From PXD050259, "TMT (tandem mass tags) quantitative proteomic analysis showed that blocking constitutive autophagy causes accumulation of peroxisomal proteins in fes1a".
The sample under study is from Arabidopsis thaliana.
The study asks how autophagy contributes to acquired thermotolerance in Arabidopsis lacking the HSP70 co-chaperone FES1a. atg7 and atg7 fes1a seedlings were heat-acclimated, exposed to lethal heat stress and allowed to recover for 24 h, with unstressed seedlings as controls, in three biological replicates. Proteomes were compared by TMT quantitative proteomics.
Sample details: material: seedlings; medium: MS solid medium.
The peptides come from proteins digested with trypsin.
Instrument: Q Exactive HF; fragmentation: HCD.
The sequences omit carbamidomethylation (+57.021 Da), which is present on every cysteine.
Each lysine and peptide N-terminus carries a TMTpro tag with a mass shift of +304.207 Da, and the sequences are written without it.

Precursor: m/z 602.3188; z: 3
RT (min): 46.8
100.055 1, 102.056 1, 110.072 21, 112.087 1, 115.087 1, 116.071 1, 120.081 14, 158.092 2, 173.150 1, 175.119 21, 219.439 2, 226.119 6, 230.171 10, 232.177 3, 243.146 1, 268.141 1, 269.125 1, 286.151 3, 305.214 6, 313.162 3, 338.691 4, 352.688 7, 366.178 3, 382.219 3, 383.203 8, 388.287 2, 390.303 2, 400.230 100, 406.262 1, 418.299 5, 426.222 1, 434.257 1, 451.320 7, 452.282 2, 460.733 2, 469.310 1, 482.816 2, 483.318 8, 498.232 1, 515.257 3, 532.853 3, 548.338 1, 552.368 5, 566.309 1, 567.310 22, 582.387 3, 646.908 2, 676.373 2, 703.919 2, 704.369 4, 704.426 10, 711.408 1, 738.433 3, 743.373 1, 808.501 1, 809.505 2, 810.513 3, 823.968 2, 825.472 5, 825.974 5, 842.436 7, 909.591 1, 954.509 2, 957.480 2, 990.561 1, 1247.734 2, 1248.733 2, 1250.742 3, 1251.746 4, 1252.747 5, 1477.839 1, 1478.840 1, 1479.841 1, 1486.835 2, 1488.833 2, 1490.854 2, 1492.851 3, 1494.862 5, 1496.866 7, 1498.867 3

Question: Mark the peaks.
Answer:
451.320 y1
552.368 y2
738.433 y4
954.509 y6
452.282 b1
567.310 b2
704.369 b3
352.688 b3^2
426.222 b4^2
460.733 b5-18^2
676.373 a3
102.056 immonium E
110.072 immonium H
120.081 immonium F
305.214 intact tag

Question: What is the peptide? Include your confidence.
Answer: FDHFSEGETK (0.99)
Probably co-isolated: IKDVVEDPQR (3+), giving y1 175.119, y3 400.230, y4 515.257, y6 743.373, y7 842.436